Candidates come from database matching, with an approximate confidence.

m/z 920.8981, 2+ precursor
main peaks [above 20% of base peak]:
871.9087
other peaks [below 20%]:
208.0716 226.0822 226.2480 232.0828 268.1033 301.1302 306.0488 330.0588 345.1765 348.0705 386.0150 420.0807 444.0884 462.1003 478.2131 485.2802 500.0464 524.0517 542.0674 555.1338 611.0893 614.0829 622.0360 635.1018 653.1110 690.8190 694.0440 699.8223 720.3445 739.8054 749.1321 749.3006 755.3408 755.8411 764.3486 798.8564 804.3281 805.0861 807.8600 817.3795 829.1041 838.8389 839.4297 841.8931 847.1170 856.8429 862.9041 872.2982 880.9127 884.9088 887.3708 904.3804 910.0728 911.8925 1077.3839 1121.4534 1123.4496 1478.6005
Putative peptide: HYERPRS[Phospho]DLEDESK
Probability correct: 99%
Elemental formula: C73H114N23O31P; Mass error: +1.5 ppm; Share of listed intensity explained: 56%; Measured neutral mass: 1839.782 Da
Peak labels:
478.2131 → y4
720.3445 → y6
301.1302 → b2
839.4297 → b6
1121.4534 → b8
1478.6005 → b11
739.8054 → b11^2
804.3281 → b12^2
345.1765 → y3-H2O
904.3804 → y8-H3PO4
690.8190 → b11-H3PO4^2
755.3408 → b12-H3PO4^2
798.8564 → b13-H3PO4^2
838.8389 → b13-H2O^2
871.9087 → prec-H3PO4^2
911.8925 → prec-H2O^2
755.8411 → b12-H3PO4^2 M+1

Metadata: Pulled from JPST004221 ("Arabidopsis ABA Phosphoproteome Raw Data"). The sample material stems from Arabidopsis thaliana. The study tracks how the Arabidopsis phosphoproteome responds to abscisic acid over time in shoots and roots. Two-week-old wild-type Col-0 seedlings were treated with 50 µM ABA for 0, 15, 30 and 90 min, with three independent biological replicates per condition. The sample: strain: Col-0; genotype: wild type; material: shoot; treatment: abscisic acid (ABA); dose: 50 µM; time: 90 min; extract: phosphopeptide enrichment (HAMMOC). The protease here was trypsin. How were the spectra acquired? On Q Exactive, using HCD.